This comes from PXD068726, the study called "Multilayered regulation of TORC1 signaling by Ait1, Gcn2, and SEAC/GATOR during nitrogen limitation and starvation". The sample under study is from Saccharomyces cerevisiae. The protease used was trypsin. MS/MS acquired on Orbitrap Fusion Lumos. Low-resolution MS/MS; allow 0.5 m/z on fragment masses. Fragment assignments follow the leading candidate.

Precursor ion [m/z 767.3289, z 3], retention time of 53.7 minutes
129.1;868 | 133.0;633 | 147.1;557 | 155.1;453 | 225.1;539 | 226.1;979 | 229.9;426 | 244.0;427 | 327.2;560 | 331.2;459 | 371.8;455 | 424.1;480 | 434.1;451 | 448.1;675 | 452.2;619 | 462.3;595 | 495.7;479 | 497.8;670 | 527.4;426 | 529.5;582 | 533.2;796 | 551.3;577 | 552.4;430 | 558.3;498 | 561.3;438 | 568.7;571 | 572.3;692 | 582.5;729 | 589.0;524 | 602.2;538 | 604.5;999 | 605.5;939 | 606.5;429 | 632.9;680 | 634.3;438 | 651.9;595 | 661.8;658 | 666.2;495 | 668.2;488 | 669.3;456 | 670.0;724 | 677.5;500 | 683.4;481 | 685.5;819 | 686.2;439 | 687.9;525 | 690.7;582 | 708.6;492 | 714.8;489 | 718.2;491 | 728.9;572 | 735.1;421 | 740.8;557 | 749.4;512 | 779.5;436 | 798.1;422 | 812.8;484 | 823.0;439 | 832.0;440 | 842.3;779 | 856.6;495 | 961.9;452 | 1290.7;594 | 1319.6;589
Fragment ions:
mz,ion
129.1,y1-H2O+
147.1,y1+
225.1,b2+
452.2,b5+
551.3,b6+
651.9,y13++
670.0,b14-H3PO4++
690.7,b13++
735.1,precursor-H3PO4+++
749.4,y8+
856.6,b19-H3PO4++
Best match: HSAGVVTC[Carbamidomethyl]ADDVS[Phospho]GDGSGGDTKK
Match probability: 55%
Close rivals: HSAGVVT[Phospho]C[Carbamidomethyl]ADDVSGDGSGGDTKK - 35%; HSAGVVTC[Carbamidomethyl]ADDVSGDGS[Phospho]GGDTKK - 5%
The fragments leave the site open.
Protein: Proline-specific permease (PUT4, P15380); Protein positions: 13-35; Organism: Saccharomyces cerevisiae